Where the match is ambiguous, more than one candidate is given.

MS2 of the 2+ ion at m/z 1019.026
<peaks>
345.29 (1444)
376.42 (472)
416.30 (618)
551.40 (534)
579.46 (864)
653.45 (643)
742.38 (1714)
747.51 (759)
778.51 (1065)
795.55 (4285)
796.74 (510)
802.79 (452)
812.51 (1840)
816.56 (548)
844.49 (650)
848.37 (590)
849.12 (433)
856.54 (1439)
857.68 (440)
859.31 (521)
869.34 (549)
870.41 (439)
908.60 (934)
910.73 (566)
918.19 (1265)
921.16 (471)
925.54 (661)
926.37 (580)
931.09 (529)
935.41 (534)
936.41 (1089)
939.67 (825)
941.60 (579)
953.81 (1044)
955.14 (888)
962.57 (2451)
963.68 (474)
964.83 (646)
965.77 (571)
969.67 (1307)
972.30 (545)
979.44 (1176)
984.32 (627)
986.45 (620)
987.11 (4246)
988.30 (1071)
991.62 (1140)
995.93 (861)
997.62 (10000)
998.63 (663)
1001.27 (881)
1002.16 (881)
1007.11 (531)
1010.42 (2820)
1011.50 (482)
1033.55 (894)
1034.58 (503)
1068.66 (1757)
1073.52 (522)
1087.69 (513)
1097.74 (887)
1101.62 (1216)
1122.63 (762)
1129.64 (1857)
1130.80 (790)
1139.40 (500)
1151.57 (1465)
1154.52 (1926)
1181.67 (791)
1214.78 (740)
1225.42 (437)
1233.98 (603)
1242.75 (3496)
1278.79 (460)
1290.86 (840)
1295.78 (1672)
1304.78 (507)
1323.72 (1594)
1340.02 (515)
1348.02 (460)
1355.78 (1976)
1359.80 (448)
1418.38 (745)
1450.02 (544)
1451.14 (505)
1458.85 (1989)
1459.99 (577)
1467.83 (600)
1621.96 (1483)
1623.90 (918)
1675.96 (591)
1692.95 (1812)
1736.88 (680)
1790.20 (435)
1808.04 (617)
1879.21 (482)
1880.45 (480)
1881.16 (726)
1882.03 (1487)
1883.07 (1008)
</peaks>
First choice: (+229.16)-DAYYNLC(+57.02)LPQRPNAL, 0.99
Mods: a TMT 6/10/11-plex tag on the N-terminus and carbamidomethylation on C7
Matched intensity: 41%
Bond coverage: 12 of 14
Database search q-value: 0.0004
Neutral mass: 2036.037 Da
Order not fixed by the main ion series: P9-Q10, P12-N13
Identified fragments: b1 = 345.29, b2 = 416.30, a3 = 551.40, b3 = 579.46, b4 = 742.38, y7-NH3 = 778.51, y7 = 795.55, y7 iso1 = 796.74, b11^2 = 812.51, b5 = 856.54, b5 iso1 = 857.68, y8 = 908.60, b13^2 = 918.19, a6 = 941.60, b14^2 = 953.81, b6 = 969.67, precursor-H2O^2 = 1010.42, y9 = 1068.66, a7 = 1101.62, b7 = 1129.64, b7 iso1 = 1130.80, y10 = 1181.67, a8 = 1214.78, b8 = 1242.75, y11-NH3 = 1278.79, y11 = 1295.78, y12 = 1458.85, y12 iso1 = 1459.99, b10 = 1467.83, y13 = 1621.96, b11 = 1623.90, y14-NH3 = 1675.96, y14 = 1692.95

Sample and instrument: The sample material stems from Mus musculus. Recorded for this sample: strain: NIH3T3; material: cell lysate; extract: biotinylated 20(S)-hydroxycholesterol probe pulldown; method: TMT10plex labelling, real-time search. The digestion used trypsin. MS/MS fragmentation: CID. Fragment m/z values are accurate only to about 0.5.